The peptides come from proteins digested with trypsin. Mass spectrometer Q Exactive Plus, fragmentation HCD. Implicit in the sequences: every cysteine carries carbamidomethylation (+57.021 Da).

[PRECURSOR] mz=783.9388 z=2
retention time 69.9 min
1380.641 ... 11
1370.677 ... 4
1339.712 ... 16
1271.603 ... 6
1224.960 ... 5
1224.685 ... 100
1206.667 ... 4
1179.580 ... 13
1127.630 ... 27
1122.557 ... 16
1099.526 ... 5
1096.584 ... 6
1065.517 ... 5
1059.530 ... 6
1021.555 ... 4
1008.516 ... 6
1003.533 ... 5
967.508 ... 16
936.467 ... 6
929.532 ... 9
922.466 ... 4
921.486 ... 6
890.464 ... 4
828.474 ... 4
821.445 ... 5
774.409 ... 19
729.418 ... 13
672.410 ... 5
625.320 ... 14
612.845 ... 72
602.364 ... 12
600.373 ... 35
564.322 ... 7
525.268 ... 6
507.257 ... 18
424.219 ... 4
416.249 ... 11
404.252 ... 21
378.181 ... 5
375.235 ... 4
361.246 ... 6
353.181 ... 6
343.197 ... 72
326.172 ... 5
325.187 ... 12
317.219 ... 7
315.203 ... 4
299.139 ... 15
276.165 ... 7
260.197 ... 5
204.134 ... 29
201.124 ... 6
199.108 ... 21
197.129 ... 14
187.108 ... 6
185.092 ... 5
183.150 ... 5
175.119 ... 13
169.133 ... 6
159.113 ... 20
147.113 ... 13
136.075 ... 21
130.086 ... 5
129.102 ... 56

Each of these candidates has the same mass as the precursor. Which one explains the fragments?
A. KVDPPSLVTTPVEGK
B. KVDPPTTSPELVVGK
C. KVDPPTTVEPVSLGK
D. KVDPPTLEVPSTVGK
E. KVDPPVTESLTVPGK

KVDPPTTVEPVSLGK, option C.

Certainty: high
What each peak is:
* 1224.685 = y12+
* 612.845 = y12++
* 343.197 = b3+
* 129.102 = y1-H2O+
* 600.373 = y6+
* 204.134 = y2+
* 1127.630 = y11+
* 199.108 = internal PT
* 404.252 = y4+
* 967.508 = b9+
* 1339.712 = y13+
* 197.129 = internal PV
* 625.320 = internal PPTTVE
* 147.113 = y1+
* 729.418 = y7+
* 325.187 = b3-H2O+
* 929.532 = y9+
* 317.219 = y3+
* 564.322 = y11++
* 187.108 = y2-NH3+
* 169.133 = internal PV-CO
* 201.124 = internal TV
* 130.086 = y1-NH3+
* 821.445 = b8-NH3+
* 326.172 = b3-NH3+
* 1206.667 = y12-H2O+
* 315.203 = a3+